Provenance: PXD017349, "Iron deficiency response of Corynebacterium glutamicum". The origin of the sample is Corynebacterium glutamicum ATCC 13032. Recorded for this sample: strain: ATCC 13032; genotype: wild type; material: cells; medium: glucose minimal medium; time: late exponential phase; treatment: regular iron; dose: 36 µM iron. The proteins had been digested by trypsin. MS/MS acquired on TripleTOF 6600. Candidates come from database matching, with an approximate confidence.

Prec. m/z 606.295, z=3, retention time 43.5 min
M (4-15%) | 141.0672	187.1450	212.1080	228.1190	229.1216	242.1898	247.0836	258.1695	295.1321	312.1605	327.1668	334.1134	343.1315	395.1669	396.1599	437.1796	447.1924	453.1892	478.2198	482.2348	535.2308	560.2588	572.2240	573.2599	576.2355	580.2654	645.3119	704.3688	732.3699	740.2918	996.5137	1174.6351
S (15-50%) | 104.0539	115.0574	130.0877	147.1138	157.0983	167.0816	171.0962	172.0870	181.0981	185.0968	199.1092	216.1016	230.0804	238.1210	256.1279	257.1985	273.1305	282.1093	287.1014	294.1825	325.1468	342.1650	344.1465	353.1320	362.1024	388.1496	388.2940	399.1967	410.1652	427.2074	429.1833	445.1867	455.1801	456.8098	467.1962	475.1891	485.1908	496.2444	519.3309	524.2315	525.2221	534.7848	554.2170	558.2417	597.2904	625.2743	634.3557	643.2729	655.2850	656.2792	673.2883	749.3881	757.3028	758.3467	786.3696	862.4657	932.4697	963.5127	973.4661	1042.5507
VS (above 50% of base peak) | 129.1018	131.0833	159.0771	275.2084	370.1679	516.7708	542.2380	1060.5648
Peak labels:
147.1138 → y1+
275.2084 → y2+
388.2940 → y3+
519.3309 → y4+
634.3557 → y5+
749.3881 → y6+
862.4657 → y7+
963.5127 → y8+
1060.5648 → y9+
1174.6351 → y10+
159.0771 → b2+
216.1016 → b3+
388.1496 → b5+
485.1908 → b6+
572.2240 → b7+
643.2729 → b8+
757.3028 → b9+
129.1018 → y1-H2O+
130.0877 → y1-NH3+
257.1985 → y2-H2O+
732.3699 → y6-NH3+
1042.5507 → y9-H2O+
141.0672 → b2-H2O+
467.1962 → b6-H2O+
554.2170 → b7-H2O+
740.2918 → b9-NH3+
131.0833 → a2+
238.1210 → int. PSA-H2O
256.1279 → int. PSA
287.1014 → int. GGGD
344.1465 → int. LDD
362.1024 → int. DDM
475.1891 → int. LDDM
673.2883 → int. PTLDDM
104.0539 → M immonium
Hits:
#1 TGGGDPSANPTLDDMIKK: 99%
Elemental formula: C75H125N21O29S
Explained intensity: 47%
Cleavages seen: 15 of 17
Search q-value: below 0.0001
Order not fixed by the main ion series: T1-G2, G4-D5